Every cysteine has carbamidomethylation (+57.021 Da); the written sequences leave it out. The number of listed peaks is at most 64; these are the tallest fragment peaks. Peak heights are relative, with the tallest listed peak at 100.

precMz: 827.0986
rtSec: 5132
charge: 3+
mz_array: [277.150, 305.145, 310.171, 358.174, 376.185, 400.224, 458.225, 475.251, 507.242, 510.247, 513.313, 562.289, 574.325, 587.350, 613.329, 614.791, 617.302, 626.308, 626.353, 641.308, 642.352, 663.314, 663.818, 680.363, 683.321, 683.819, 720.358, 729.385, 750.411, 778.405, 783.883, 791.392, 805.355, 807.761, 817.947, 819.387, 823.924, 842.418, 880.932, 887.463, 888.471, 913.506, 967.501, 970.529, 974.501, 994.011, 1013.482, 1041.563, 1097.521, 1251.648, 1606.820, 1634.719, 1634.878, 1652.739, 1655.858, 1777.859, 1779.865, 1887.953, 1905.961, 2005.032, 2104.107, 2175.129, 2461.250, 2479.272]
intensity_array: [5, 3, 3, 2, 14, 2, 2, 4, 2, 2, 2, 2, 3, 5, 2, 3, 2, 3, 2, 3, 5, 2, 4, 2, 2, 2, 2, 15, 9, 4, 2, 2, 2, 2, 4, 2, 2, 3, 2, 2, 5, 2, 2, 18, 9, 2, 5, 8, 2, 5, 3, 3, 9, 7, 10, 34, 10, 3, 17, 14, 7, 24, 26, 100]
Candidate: IGNSLQDDGITNPLAGAISEIPAGR (probable)
PTMs: none; Formula: C105H175N31O38; Theoretical neutral mass: 2478.2714 Da; Mass error: +1.0 ppm; Backbone bonds with an ion: 10 of 24; Neutral mass: 2478.274 Da
Marked peaks:
- precursor, 2479.27
- y10, 970.53
- y7, 729.39
- y11, 1041.56
- b10, 1013.48
- y6, 642.35
- b11-NH3, 1097.52
- y4, 400.22
- y9, 913.51
- y5, 513.31
- b6, 613.33
- y13++, 626.35

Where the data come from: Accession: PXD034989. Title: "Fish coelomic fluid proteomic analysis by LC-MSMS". Digestion enzyme: trypsin. Acquired on timsTOF Pro.